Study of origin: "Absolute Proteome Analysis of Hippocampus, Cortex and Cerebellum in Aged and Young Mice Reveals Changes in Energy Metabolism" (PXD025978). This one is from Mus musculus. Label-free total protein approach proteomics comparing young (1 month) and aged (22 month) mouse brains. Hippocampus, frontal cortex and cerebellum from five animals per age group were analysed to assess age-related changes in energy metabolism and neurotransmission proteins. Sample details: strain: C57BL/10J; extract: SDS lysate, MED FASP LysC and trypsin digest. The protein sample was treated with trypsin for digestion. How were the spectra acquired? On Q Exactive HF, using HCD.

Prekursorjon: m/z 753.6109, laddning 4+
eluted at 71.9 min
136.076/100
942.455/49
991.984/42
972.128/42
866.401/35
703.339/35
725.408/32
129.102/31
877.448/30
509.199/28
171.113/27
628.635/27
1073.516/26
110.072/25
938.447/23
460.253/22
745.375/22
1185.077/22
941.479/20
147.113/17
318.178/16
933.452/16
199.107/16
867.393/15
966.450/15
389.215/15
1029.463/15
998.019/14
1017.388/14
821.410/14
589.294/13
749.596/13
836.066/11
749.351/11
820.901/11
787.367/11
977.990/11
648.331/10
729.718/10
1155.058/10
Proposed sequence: PTGSYHGDSDLQLERINVYYNEAAGNK
P(correct): 99%
Theoretical neutral mass: 3010.4057 Da
Precursor error: +2.9 ppm
Intensity explained: 86%
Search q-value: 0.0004
Protein match: Tubulin beta-2A chain (Tubb2a, Q7TMM9)
Residues: 32-58
Precursor neutral mass: 3010.414 Da
Peptide ends: one end was not made by the enzyme
Residues the ladder does not order: G3-Y5, G7-D10, E14-N17, G25-N26
Annotation:
136.076/100 [immonium Y]
942.455/49 [b17 2+]
991.984/42 [b18 2+]
972.128/42 [y26 3+]
866.401/35 [y8]
703.339/35 [y7]
725.408/32 [n/a]
129.102/31 [y1-H2O]
877.448/30 [y15 2+]
509.199/28 [b10 2+]
171.113/27 [a2]
628.635/27 [b17 3+]
1073.516/26 [b19 2+]
110.072/25 [immonium H]
938.447/23 [y25 3+]
460.253/22 [y5]
745.375/22 [n/a]
1185.077/22 [y21 2+]
941.479/20 [y16 2+]
147.113/17 [y1]
318.178/16 [y3]
933.452/16 [b17-H2O 2+]
199.107/16 [b2]
867.393/15 [n/a]
966.450/15 [n/a]
389.215/15 [y4]
1029.463/15 [y9]
998.019/14 [y17 2+]
1017.388/14 [b10]
821.410/14 [y14 2+ isotope]
589.294/13 [y6]
749.596/13 [p-NH3 4+ isotope]
836.066/11 [y22 3+]
749.351/11 [p-NH3 4+]
820.901/11 [y14 2+]
787.367/11 [n/a]
977.990/11 [n/a]
648.331/10 [n/a]
729.718/10 [n/a]
1155.058/10 [b20 2+]